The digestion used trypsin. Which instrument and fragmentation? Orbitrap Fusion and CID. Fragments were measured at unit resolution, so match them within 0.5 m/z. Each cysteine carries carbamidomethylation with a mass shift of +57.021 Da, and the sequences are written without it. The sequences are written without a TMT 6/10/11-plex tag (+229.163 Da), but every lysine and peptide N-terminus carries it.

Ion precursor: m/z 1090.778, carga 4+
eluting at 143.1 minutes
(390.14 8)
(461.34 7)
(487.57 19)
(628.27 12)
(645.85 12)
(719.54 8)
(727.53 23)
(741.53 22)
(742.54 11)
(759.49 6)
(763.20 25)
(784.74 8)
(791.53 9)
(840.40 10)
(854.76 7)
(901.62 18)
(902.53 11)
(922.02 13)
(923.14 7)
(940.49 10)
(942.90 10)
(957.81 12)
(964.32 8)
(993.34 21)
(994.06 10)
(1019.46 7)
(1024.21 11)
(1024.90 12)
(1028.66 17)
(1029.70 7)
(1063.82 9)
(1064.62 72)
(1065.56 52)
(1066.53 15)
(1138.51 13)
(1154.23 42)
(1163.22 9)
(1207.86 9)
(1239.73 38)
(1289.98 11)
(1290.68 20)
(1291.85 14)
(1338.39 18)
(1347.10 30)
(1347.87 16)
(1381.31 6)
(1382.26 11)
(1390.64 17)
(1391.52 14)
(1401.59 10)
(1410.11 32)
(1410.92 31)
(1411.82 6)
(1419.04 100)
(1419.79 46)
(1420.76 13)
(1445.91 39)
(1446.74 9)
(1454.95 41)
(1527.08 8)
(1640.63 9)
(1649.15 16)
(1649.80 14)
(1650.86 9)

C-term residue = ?
R, arginine.

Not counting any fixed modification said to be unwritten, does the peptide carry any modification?
None.

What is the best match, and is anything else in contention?
  SPLTICYPEYAGSNTYEEAAAYIQCQFEDLNKR [0.99]

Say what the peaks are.
759.49 is y4 | 922.02 is y12 2+ | 957.81 is y13 2+ | 993.34 is y14 2+ | 1028.66 is y15 2+ | 1289.98 is y19 2+ | 1347.10 is y20 2+ | 1390.64 is y21 2+ | 1419.04 is y22 2+ | 1649.15 is y26 2+ | 1154.23 is y27 3+ | 741.53 is b5 | 901.62 is b6 | 1064.62 is b7 | 1290.68 is b9 | 727.53 is b10 2+ | 1024.21 is b16 2+ | 1381.31 is y21-H2O 2+ | 628.27 is b4 or y3-H2O | 742.54 is b5 13C | 902.53 is b6 13C | 1065.56 is b7 13C | 1291.85 is b9 13C

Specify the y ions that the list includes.
y4, y12, y13, y14, y15, y19, y20, y21, y22, y26 and y27.

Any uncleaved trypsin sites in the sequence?
Yes: after K32 (1 in all).